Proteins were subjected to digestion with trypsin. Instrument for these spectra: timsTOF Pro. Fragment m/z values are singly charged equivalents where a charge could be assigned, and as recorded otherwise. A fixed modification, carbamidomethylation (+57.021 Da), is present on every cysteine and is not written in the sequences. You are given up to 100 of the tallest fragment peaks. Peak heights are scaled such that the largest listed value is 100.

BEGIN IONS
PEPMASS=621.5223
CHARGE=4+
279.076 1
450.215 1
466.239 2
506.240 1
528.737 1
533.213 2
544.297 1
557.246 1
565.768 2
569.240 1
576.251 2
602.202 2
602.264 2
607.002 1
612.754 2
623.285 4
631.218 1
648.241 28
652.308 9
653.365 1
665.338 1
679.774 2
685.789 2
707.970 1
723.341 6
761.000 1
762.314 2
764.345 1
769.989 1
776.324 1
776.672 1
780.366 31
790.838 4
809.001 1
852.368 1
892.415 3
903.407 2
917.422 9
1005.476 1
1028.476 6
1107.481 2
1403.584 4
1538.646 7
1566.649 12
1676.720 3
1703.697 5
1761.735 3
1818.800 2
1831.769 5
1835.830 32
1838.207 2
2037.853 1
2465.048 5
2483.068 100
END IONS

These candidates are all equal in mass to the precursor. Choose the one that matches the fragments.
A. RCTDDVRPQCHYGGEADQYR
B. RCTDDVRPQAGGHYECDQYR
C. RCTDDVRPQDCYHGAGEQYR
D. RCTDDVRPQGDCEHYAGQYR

The answer is RCTDDVRPQDCYHGAGEQYR, option C. A count of matched b and y ions gives 9 for A, 7 for B, 16 for C and 7 for D.

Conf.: 99%
Assigned peaks: y8-H2O++ at 450.215, y3 at 466.239, b4 at 533.213, b5-NH3 at 631.218, b5 at 648.241, y5 at 652.308, y6 at 723.341, y19+++ at 776.324, y7 at 780.366, y13++ at 790.838, b13++ at 852.368, b7 at 903.407, y8 at 917.422, b11 at 1403.584, a12 at 1538.646, b12 at 1566.649, b13 at 1703.697, y15-NH3 at 1818.800, b15 at 1831.769, y15 at 1835.830, precursor at 2483.068